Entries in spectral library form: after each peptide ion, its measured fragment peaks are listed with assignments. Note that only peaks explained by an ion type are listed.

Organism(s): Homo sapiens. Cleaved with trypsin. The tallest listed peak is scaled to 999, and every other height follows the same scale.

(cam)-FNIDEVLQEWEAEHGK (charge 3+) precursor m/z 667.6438
291.143: 243 a2
319.136: 999 b2
342.203: 353 int EVL
344.145: 866 int DEV
371.194: 364 int LQE
432.230: 235 b3
484.223: 313 y8-H2O^2
541.267: 360 y5
557.252: 596 y9^2
605.282: 294 y10-NH3^2
659.276: 353 b5-NH3
670.311: 666 y6
676.286: 795 b5
758.325: 259 b6-NH3
775.365: 556 b6
785.371: 231 y13^2
856.396: 909 y7
898.936: 255 y15^2
968.424: 262 y8-NH3
985.443: 435 y8
1113.506: 392 y9
1226.574: 408 y10
Probability correct: 85%

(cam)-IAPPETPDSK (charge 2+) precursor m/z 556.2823
214.153: 112 a2
242.147: 33 b2
378.179: 15 y7-H2O^2
387.187: 32 y7^2
425.200: 40 int PPET
426.709: 64 y8-H2O^2
435.714: 351 y8^2
446.220: 129 y4
540.230: 23 int PETPD
547.772: 16 parent-NH3^2
637.280: 331 int PPETPD
755.354: 20 y7-H2O
773.365: 215 y7
852.410: 47 y8-H2O
853.399: 32 y8-NH3
870.421: 999 y8
941.457: 30 y9
942.452: 35 y9 iso1
Probability correct: 90%